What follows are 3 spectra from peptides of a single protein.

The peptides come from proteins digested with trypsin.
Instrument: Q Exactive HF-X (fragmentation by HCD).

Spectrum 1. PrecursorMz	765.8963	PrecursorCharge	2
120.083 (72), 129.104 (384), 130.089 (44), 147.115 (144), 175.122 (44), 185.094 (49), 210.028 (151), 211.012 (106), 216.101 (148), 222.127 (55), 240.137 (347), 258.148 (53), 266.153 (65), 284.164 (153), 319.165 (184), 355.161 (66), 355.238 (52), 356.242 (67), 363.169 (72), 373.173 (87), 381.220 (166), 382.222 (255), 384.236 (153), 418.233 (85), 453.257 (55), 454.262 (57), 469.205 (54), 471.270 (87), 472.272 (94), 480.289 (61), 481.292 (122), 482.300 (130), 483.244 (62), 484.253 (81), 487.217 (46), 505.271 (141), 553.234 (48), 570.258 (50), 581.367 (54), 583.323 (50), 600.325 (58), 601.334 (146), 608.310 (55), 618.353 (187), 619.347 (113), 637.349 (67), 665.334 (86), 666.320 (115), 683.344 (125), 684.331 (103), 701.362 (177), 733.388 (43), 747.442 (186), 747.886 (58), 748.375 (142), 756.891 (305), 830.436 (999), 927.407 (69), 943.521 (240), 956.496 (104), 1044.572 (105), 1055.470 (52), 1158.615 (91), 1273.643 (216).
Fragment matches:
147.12,y1 +K
319.17,y3 +GD
418.23,y4 +V
505.27,y5 +S
618.35,y6 +L
733.39,y7 +D
830.44,y8 +P
943.52,y9 +L
1044.57,y10 +T
1158.62,y11 +N
1273.64,y12 +D
258.15,b2 +EK
373.17,b3 +D
487.22,b4 +N
129.10,y1-H2O
130.09,y1-NH3
240.14,b2-H2O
355.16,b3-H2O
469.21,b4-H2O
570.26,b5-H2O
683.34,b6-H2O
684.33,b6-NH3
756.89,precursor-H2O++
216.10,NT internal
Best hit: EKDNTLPDLSVGDK
Estimated probability: 99%
Could also be: none close

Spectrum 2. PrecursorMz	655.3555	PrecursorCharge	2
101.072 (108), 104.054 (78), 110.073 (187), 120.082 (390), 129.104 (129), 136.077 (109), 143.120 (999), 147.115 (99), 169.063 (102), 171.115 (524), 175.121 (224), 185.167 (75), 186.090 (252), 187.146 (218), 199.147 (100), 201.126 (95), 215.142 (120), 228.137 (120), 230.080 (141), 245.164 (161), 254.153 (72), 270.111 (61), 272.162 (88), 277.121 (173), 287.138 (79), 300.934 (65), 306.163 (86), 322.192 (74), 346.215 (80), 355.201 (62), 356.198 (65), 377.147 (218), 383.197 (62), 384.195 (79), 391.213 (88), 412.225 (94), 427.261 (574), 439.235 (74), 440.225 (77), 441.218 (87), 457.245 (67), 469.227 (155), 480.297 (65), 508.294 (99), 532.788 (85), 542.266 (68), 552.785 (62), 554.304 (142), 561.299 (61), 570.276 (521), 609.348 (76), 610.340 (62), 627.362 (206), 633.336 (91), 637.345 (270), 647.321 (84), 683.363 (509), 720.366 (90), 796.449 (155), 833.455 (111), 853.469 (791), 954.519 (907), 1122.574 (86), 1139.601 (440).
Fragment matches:
175.12,y1 +R
306.16,y2 +M
469.23,y3 +Y
570.28,y4 +T
683.36,y5 +I
796.45,y6 +L
853.47,y7 +G
954.52,y8 +T
1139.60,y10 +GQ
171.12,b2 +GI
228.14,b3 +G
356.20,b4 +Q
457.25,b5 +T
532.79,y9-H2O++
1122.57,y10-NH3
561.30,y10-H2O++
439.24,b5-H2O
609.35,b7-H2O
143.12,a2
186.09,GQ internal
187.15,IT-CO internal
215.14,IT internal
254.15,TGL-H2O internal
272.16,TGL internal
287.14,GQT internal
101.07,immonium Q
104.05,immonium M
136.08,immonium Y
Best hit: GIGQTGLITYMR
Estimated probability: 90%
Could also be: none close

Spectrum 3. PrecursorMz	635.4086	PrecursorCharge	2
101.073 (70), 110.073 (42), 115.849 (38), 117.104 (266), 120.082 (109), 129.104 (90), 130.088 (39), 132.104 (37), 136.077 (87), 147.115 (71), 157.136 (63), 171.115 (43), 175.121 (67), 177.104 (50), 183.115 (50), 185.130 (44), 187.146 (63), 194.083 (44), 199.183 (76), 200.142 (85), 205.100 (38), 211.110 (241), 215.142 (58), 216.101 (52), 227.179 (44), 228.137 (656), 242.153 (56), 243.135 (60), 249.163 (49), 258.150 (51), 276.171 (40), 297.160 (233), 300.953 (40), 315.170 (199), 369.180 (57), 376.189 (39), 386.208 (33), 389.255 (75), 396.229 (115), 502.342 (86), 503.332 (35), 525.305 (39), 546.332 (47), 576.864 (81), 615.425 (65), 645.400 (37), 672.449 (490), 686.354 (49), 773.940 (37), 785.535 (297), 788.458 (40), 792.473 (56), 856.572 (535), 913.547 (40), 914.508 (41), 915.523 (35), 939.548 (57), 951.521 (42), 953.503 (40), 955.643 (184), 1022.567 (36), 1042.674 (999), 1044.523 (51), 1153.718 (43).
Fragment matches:
175.12,y1 +R
276.17,y2 +T
389.26,y3 +I
502.34,y4 +I
615.43,y5 +L
672.45,y6 +G
785.54,y7 +L
856.57,y8 +A
955.64,y9 +V
1042.67,y10 +S
228.14,b2 +VQ
315.17,b3 +S
1153.72,y11-NH3
576.86,y11-H2O++
211.11,b2-NH3
297.16,b3-H2O
396.23,b4-H2O
200.14,a2
157.14,AL-CO internal
171.12,VA internal
185.13,AL internal
187.15,IT-CO internal
199.18,LI-CO internal
215.14,IT internal
216.10,QS internal
227.18,LI internal
242.15,ALG internal
258.15,SVA internal
386.21,QSVA internal
101.07,immonium Q
Best hit: VQSVALGLIITR
Estimated probability: 99%
Could also be: none close

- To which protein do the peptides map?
  DNA topoisomerase 1 (topA, A0AB35G0T6, Leuconostoc gelidum).

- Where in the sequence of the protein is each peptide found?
  VQSVALGLIITR (190-201), GIGQTGLITYMR (314-325), EKDNTLPDLSVGDK (448-461).

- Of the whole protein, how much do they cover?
  Sequence coverage: 38/696 residues, 5%.